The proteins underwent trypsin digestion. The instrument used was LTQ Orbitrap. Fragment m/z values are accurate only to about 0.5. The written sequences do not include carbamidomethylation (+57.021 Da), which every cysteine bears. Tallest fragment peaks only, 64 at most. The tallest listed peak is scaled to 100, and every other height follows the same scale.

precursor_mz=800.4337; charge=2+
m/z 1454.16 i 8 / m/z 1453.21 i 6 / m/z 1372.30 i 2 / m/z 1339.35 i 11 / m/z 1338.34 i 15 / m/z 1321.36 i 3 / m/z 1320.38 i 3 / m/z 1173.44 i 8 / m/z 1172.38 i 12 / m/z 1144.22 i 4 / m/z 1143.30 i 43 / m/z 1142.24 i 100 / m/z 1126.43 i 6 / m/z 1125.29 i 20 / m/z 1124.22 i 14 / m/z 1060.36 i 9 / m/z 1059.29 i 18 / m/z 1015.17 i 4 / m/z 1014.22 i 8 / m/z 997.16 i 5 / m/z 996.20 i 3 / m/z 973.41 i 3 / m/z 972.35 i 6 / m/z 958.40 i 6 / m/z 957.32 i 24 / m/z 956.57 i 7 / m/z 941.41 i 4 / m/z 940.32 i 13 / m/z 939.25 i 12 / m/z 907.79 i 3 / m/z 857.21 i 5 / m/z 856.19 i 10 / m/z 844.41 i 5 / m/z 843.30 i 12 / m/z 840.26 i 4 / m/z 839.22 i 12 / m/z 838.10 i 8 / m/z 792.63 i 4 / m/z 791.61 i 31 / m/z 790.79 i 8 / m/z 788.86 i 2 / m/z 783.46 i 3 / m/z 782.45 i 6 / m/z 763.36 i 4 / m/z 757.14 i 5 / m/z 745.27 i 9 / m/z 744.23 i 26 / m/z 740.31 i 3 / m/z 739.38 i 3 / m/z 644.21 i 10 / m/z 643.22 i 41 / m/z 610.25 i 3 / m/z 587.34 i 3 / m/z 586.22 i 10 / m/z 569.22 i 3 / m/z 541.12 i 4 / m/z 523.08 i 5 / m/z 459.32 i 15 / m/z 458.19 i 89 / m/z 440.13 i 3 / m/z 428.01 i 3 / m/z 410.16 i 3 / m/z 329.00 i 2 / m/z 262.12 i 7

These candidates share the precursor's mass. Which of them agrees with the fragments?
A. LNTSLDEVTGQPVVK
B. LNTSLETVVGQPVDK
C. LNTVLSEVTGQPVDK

Answer: C

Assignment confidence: 99%
Explained peaks: 1142.24 (b11) | 458.19 (y4) | 1143.30 (b11 isotope) | 643.22 (y6) | 791.61 (p-H2O++) | 744.23 (y7) | 957.32 (b9) | 1125.29 (b11-NH3) | 1059.29 (y10) | 459.32 (y4 isotope) | 1338.34 (b13) | 1124.22 (b11-H2O) | 940.32 (b9-NH3) | 839.22 (b8-NH3) | 939.25 (b9-H2O) | 843.30 (y8) | 1172.38 (y11) | 1339.35 (b13 isotope) | 644.21 (y6 isotope) | 586.22 (y5) | 856.19 (b8) | 1060.36 (y10 isotope) | 745.27 (y7 isotope) | 838.10 (b8-H2O) | 1014.22 (b10) | 1173.44 (y11 isotope) | 262.12 (y2) | 1126.43 (b11-NH3 isotope) | 958.40 (b9 isotope) | 972.35 (y9) | 857.21 (b8 isotope) | 757.14 (b7) | 844.41 (y8 isotope) | 523.08 (b5-H2O) | 840.26 (b8-NH3 isotope) | 541.12 (b5) | 1015.17 (b10 isotope) | 941.41 (b9-NH3 isotope) | 996.20 (b10-H2O) | 587.34 (y5 isotope) | 410.16 (b4-H2O) | 569.22 (y5-NH3) | 440.13 (y4-H2O) | 428.01 (b4) | 1320.38 (b13-H2O) | 739.38 (b7-H2O) | 973.41 (y9 isotope) | 610.25 (b6-H2O) | 329.00 (b3)